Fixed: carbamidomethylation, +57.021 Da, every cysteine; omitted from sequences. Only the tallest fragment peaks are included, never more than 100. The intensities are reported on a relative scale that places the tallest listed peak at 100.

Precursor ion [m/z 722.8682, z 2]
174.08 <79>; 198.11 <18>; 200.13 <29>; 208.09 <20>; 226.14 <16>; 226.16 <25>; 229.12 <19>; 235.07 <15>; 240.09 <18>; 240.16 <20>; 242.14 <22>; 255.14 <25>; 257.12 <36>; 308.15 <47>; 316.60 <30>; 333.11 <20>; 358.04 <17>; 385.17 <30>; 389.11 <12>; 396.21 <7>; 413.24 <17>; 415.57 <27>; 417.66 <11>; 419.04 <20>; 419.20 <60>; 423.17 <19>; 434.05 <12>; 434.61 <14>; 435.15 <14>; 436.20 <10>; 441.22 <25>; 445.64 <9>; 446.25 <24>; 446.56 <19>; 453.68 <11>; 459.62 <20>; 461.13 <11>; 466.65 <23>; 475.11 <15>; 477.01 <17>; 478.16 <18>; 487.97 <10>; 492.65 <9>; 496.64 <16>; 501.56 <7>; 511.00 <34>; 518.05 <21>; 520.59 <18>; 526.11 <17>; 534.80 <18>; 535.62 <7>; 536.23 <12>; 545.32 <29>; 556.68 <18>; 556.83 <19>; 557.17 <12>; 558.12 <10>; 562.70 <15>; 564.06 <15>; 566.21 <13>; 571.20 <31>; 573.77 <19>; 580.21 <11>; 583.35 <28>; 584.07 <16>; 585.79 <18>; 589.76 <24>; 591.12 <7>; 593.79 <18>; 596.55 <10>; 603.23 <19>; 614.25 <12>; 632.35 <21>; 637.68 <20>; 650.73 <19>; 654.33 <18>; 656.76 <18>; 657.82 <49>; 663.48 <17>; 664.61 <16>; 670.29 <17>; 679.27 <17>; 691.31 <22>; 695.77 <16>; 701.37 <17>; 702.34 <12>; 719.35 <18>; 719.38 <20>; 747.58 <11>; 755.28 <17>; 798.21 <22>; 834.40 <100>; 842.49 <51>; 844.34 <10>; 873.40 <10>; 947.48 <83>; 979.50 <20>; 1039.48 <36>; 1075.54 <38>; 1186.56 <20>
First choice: LQQQIDSSVEGLK
Confidence in the match: good
Modifications: none | Formula: C61H105N17O23 | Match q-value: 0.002 | Residues whose order the peaks leave open: L1-Q2, E10-K13
Peak annotations: 834.40 [y8] | 947.48 [y9] | 657.82 [y12-NH3 2+] | 1075.54 [y10] | 385.17 [int. QQQ] | 545.32 [y5] | 446.25 [y4] | 242.14 [b2] | 632.35 [y6] | 719.38 [y7] | 1186.56 [y11-NH3] | 593.79 [y11-NH3 2+] | 701.37 [y7-H2O] | 702.34 [y7-NH3]

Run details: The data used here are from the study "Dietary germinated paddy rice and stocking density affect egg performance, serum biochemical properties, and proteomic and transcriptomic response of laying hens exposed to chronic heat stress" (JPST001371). Taxonomy: Gallus gallus. Laying hens under chronic cyclic heat stress were raised at low or high stocking density and fed diets with 0, 74 or 148 g/kg germinated paddy rice in a 2 × 3 factorial design. Serum was sampled at 0, 7 and 14 weeks and analysed by shotgun proteomics to find proteins responding to density and diet. The proteins had been digested by trypsin.